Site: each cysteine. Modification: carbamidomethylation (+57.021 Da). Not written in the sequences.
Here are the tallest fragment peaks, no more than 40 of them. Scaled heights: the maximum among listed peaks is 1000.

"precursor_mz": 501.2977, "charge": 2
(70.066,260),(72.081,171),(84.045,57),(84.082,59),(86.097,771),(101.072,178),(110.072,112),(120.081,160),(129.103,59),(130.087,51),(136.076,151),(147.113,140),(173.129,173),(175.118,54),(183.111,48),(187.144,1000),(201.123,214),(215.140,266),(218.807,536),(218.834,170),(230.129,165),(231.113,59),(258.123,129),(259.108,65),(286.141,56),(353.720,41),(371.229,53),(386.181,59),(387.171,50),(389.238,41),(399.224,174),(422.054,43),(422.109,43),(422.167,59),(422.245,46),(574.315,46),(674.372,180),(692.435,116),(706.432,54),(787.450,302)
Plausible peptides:
1) TLLGDLIEK (confident)
Formula: C45H80N10O15 | Error: +0.4 ppm | Observed mass: 1000.581 Da | Order not fixed by the main ion series: T1-L2, G4-L6, I7-E8
Matched peaks: 84.045 is imm. E-H2O; 84.082 is imm. K-NH3; 86.097 is imm. L/I; 129.103 is y1-H2O; 130.087 is y1-NH3; 147.113 is y1; 187.144 is a2; 215.140 is b2; 286.141 is int LGD; 371.229 is y3-H2O; 389.238 is y3; 399.224 is int LLGD; 674.372 is y6; 787.450 is y7

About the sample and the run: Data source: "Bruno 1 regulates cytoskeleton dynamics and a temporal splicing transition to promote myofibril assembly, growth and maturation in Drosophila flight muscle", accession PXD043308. Biological source: Drosophila melanogaster. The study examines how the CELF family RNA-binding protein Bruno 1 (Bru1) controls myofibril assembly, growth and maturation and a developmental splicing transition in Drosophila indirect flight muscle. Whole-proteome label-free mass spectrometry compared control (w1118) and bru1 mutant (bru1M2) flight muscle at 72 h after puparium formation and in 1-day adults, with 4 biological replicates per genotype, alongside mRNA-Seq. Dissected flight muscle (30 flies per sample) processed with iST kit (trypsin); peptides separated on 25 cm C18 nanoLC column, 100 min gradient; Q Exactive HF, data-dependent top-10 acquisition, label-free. Recorded for this sample: material: flight muscle. Digestion of the proteins employed trypsin. The mass spectrometer used was Q Exactive HF, with HCD as the fragmentation method.